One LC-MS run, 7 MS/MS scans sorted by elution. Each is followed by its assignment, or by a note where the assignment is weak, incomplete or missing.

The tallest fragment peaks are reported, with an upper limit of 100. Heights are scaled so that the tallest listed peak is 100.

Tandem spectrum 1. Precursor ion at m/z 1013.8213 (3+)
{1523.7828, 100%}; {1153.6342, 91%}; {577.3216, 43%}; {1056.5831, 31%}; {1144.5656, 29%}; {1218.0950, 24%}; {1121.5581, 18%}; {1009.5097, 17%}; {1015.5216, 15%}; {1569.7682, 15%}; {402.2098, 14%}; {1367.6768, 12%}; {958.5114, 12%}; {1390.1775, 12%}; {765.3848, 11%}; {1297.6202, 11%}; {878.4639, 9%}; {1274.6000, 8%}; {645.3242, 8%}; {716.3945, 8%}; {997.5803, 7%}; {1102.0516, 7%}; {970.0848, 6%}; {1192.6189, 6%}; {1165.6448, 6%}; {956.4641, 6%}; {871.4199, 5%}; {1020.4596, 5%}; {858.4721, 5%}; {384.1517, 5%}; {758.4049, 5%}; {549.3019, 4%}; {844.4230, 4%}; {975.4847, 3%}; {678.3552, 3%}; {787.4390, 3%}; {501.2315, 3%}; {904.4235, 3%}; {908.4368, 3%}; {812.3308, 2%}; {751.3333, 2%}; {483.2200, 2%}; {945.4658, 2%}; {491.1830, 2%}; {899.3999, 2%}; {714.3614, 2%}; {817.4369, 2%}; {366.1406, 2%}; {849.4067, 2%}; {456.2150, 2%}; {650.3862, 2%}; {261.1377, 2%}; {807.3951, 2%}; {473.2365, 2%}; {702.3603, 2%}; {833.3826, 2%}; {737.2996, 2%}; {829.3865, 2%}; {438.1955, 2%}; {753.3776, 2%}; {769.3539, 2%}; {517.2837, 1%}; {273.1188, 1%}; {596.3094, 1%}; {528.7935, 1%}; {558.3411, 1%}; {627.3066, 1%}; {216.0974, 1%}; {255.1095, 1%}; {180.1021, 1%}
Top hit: LM[+15.9949]DDLFSGC[+57.0215]ERPADYVPPTAASAVAAAAR selected as M+1
Probability: 90%
Other possibilities: none close
Explained intensity: 39%
Bonds covered: 10 of 28
Neutral mass: 3038.442 Da (M+1 peak)
Stretches of unproven order: L1-D4, S7-D14, Y15-V16, P18-T19, S22-A23, V24-R29
What each peak is:
- 491.18: b4
- 528.79: y12++
- 558.34: y6
- 577.32: y13++
- 716.39: y8
- 751.33: b6
- 787.44: y9
- 812.33: b14++
- 858.47: y10
- 1056.58: y12
- 1144.57: y23++
- 1153.63: y13
- 1218.10: y24++

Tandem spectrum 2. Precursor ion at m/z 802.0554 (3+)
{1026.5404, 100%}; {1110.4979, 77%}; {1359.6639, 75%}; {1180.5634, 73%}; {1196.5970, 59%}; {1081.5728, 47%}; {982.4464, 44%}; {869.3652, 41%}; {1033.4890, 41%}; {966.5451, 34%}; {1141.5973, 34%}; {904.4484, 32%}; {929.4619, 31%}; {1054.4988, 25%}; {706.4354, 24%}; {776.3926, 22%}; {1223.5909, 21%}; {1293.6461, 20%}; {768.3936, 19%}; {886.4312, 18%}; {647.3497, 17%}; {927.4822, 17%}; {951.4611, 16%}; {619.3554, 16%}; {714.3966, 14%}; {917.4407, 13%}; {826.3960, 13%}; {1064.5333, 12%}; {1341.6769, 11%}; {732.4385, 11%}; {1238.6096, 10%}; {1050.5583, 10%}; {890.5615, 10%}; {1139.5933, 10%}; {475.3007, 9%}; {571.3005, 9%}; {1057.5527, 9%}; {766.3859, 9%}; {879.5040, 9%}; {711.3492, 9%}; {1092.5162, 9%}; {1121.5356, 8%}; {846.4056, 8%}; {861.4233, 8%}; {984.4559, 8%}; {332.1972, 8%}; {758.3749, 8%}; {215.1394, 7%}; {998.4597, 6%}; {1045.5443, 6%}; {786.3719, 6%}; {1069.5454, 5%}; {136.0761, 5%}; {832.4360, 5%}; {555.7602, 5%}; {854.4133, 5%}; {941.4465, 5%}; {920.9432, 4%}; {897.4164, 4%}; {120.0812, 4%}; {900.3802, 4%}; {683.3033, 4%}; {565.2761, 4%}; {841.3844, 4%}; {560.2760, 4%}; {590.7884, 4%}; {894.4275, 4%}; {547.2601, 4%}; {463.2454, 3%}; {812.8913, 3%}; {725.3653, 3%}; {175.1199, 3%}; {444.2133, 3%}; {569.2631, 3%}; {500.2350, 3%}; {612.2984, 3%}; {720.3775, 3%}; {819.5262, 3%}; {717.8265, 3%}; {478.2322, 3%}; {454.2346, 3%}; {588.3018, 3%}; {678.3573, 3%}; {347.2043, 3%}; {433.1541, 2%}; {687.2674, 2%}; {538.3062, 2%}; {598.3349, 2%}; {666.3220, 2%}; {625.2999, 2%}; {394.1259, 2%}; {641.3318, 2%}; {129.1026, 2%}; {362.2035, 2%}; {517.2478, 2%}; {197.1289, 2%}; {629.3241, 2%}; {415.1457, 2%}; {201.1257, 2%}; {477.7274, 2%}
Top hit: SEDTIHDAIQIFEQEGDKATR selected as M+1
Probability: 99%
Other possibilities: none close
Explained intensity: 38%
Bonds covered: 14 of 20
Neutral mass: 2403.144 Da (M+1 peak)
Stretches of unproven order: S1-T4, D7-A8, G16-D17, A19-T20
What each peak is:
- 120.08: immonium F
- 175.12: y1
- 347.20: y3
- 415.15: b4-H2O
- 433.15: b4
- 444.21: y8-NH3++
- 475.30: y4
- 517.25: y9++
- 555.76: b10++
- 590.79: y10++
- 612.30: b11++
- 647.35: y6
- 683.30: b6
- 711.35: y12++
- 758.37: y7-H2O
- 776.39: y7
- 869.37: b8
- 886.43: y8-H2O
- 904.45: y8
- 920.94: y16-NH3++
- 929.46: y16++
- 982.45: b9
- 1033.49: y9
- 1110.50: b10
- 1180.56: y10
- 1223.59: b11
- 1293.65: y11

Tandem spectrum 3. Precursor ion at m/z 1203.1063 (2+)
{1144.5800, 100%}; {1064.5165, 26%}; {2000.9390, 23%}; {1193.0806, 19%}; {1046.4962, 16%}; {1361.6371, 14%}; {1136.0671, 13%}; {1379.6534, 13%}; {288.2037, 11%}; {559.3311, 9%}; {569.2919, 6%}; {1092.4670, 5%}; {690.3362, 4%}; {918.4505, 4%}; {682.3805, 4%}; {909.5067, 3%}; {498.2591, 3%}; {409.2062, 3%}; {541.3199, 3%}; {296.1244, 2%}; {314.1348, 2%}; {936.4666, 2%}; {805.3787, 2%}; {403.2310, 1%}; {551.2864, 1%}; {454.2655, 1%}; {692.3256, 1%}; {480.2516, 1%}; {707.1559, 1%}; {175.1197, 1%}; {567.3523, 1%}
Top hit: DPTIAALNLDTVDENFDRDLR selected as M+2
Probability: 99%
Other possibilities: none close
Explained intensity: 96%
Bonds covered: 12 of 20
Neutral mass: 2404.198 Da (M+2 peak)
Stretches of unproven order: P2-T3, I4-A5, N8-L9, T11-D13, E14-D17
What each peak is:
- 175.12: y1
- 288.20: y2
- 296.12: b3-H2O
- 314.13: b3
- 403.23: y3
- 409.21: b4-H2O
- 454.27: int PTIAA
- 480.25: b5-H2O
- 498.26: b5
- 541.32: y4-H2O
- 551.29: b6-H2O
- 559.33: y4
- 567.35: int PTIAAL
- 569.29: b6
- 682.38: b7
- 690.34: y11++
- 909.51: b9
- 918.45: y7-NH3
- 1046.50: y8-H2O
- 1064.52: y8
- 1136.07: y20-NH3++
- 1144.58: y20++
- 1193.08: prec-H2O++
- 1361.64: y11-H2O
- 1379.65: y11
- 2000.94: b18

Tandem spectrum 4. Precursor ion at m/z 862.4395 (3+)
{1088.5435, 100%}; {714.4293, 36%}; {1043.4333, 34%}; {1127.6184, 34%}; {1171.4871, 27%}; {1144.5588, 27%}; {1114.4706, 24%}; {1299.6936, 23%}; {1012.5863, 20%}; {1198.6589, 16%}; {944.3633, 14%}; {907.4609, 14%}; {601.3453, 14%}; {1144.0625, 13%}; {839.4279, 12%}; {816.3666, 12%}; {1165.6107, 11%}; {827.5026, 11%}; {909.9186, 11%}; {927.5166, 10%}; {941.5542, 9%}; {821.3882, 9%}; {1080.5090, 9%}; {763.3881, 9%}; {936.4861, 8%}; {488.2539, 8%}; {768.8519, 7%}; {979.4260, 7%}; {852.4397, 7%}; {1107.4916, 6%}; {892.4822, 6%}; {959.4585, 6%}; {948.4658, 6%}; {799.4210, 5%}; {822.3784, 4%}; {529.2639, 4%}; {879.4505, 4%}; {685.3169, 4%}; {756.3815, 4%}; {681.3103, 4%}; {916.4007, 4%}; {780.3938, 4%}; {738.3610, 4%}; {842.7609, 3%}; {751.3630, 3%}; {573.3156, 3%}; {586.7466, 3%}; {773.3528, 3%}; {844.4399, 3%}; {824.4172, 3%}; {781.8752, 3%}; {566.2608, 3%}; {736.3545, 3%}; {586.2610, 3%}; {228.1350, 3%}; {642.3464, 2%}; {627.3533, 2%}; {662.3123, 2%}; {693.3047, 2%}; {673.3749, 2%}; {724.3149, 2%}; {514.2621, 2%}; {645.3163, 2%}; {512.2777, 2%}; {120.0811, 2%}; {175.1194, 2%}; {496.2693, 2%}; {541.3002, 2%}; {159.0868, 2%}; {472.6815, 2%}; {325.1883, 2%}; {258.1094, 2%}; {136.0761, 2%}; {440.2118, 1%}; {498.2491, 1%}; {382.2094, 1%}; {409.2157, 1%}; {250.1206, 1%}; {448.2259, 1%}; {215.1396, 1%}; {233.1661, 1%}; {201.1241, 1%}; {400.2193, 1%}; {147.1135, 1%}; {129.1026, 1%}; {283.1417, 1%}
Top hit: VDDHVM[+15.9949]C[+57.0215]AVAGLTADANILINQAR selected as M+2
Probability: 90%
Other possibilities: none close
Explained intensity: 43%
Bonds covered: 15 of 23
Neutral mass: 2584.297 Da (M+2 peak)
Stretches of unproven order: V1-V5, M6-A8, N21-A23
What each peak is:
- 175.12: y1
- 215.14: int LT
- 228.14: int NI
- 258.11: int ADA
- 472.68: b8++
- 488.25: y4
- 566.26: b5
- 601.35: y5
- 693.30: b13++
- 714.43: y6
- 827.50: y7
- 941.55: y8
- 944.36: b8
- 979.43: b9-CH4SO
- 1012.59: y9
- 1043.43: b9
- 1107.49: b11-CH4SO
- 1114.47: b10
- 1127.62: y10
- 1171.49: b11
- 1198.66: y11
- 1299.69: y12

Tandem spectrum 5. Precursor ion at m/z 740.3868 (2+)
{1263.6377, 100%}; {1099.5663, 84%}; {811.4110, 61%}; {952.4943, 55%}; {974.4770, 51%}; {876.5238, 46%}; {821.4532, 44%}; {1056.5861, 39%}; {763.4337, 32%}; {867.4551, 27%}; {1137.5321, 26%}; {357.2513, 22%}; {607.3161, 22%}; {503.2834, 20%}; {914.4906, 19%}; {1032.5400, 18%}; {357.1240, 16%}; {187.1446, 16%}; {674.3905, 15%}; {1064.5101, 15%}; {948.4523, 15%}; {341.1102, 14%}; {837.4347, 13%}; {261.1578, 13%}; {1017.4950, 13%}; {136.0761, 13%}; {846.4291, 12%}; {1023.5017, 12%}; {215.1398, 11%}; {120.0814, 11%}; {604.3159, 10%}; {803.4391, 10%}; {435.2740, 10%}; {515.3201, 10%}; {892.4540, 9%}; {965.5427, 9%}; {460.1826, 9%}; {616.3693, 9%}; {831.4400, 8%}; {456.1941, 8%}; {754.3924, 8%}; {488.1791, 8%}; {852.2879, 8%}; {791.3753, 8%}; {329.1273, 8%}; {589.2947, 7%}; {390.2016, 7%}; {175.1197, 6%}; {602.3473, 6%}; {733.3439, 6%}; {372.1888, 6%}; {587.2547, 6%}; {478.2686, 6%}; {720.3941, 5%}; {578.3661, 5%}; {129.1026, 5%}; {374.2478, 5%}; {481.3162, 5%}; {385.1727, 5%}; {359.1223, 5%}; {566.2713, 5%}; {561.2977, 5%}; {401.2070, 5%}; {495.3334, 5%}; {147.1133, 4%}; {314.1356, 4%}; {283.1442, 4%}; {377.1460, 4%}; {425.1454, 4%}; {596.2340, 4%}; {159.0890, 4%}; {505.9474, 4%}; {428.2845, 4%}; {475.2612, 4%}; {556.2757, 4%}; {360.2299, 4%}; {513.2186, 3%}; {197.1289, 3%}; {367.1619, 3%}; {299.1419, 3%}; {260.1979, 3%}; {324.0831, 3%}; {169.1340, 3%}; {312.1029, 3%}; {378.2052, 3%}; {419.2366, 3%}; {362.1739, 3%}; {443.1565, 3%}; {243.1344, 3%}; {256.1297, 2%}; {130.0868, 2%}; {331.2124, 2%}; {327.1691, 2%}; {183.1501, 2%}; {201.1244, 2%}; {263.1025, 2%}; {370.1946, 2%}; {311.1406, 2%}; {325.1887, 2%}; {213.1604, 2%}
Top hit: TLYFMFLTEGVR selected as M+3
Probability: 99%
Other possibilities: none close
Explained intensity: 23%
Bonds covered: 8 of 11
Neutral mass: 1478.759 Da (M+3 peak)
Stretches of unproven order: T1-L2, T8-E9, G10-V11
What each peak is:
- 120.08: immonium F
- 136.08: immonium Y
- 175.12: y1
- 187.14: a2
- 197.13: b2-H2O
- 215.14: b2
- 331.21: y3
- 378.21: b3
- 401.21: int LTEG
- 561.30: y5
- 674.39: y6
- 803.44: y7-H2O
- 821.45: y7
- 952.49: y8
- 1099.57: y9

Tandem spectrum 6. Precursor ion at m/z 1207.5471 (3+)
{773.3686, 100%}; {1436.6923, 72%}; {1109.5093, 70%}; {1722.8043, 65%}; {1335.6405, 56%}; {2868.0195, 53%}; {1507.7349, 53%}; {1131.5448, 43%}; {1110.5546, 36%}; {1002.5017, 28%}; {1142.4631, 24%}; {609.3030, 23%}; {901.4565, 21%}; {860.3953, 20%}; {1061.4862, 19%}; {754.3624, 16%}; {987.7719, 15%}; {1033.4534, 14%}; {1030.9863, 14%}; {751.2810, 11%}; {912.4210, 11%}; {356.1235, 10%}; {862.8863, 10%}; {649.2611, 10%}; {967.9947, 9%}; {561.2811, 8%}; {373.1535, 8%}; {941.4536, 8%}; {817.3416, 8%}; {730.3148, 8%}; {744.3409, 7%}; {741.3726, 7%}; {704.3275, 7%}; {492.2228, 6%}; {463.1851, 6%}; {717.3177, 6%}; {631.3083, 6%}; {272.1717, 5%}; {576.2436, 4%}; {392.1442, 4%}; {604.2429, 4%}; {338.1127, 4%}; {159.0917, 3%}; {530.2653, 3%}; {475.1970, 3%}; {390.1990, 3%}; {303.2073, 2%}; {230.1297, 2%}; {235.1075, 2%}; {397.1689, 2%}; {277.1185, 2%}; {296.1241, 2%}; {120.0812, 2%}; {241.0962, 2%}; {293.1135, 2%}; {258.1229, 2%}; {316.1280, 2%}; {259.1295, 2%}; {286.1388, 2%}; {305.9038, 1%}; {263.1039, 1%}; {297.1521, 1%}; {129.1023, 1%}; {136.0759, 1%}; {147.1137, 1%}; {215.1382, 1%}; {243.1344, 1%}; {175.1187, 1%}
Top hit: WADFELDDDYELGDLVNTATGFETKPDEEGVK selected as M+2
Probability: 99%
Other possibilities: none close
Explained intensity: 60%
Bonds covered: 16 of 31
Neutral mass: 3619.619 Da (M+2 peak)
Stretches of unproven order: W1-A2, F4-E5, L6-E11, L12-D14, L15-V16, N17-T18, G21-F22, P26-D27, G30-V31
What each peak is:
- 120.08: immonium F
- 129.10: y1-H2O
- 136.08: immonium Y
- 147.11: y1
- 159.09: immonium W
- 215.14: int EL-CO
- 230.13: a2
- 235.11: int DF-CO
- 243.13: int EL
- 258.12: b2
- 263.10: int DF
- 277.12: int FE
- 286.14: int LGD
- 293.11: int YE
- 303.21: y3
- 373.15: b3
- 390.20: int FEL
- 392.14: int DFE
- 463.19: int ADFE
- 561.28: y5
- 631.31: y11-NH3++
- 649.26: b5
- 744.34: b6-H2O
- 754.36: y14++
- 773.37: y7
- 901.46: y8
- 967.99: y18++
- 1002.50: y9
- 1110.55: y21++
- 1131.54: y10
- 1335.64: y12
- 1436.69: y13
- 1507.73: y14
- 1722.80: y16

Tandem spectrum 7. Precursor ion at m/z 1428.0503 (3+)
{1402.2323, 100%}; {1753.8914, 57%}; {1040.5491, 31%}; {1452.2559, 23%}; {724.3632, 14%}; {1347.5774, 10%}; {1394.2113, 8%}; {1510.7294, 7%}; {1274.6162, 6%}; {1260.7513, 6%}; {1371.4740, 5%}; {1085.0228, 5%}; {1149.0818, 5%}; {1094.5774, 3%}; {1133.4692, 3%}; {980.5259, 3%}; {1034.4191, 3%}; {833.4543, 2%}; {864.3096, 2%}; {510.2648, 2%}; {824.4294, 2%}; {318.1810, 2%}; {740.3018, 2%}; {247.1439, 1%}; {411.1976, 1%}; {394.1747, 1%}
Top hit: FVAVM[+15.9949]ENDTEQVVPGNAAVVDPTKPFSQLSNFGNNFLLR selected as M+1
Probability: 45%
Other possibilities: FVAVM[+15.9949]EN[+0.9840]DTEQVVPGNAAVVDPTKPFSQLSNFGNNFLLR [10%]
Neutral mass: 4281.129 Da (M+1 peak)
What each peak is (first sequence):
- 247.14: b2
- 318.18: b3
- 411.20: int PGNAA
- 510.26: int PGNAAV
- 833.45: y7
- 980.53: y8
- 1040.55: y18++
- 1094.58: y9
- 1402.23: y26++
- 1753.89: y15

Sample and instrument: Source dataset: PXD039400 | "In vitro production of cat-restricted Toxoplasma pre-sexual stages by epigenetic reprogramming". Species in the dataset: Homo sapiens and Toxoplasma gondii RH. Sample details: strain: RH AP2XII-1 mAID / AP2XI-2 mAID; material: infected human foreskin fibroblast cells; genotype: AP2XII-1 and AP2XI-2 conditional double knockdown (auxin-inducible degron); treatment: indole-3-acetic acid (AP2 depletion); time: 48 h; medium: DMEM with 10% fetal bovine serum. The digesting enzyme was trypsin. MS/MS acquired on Q Exactive HF.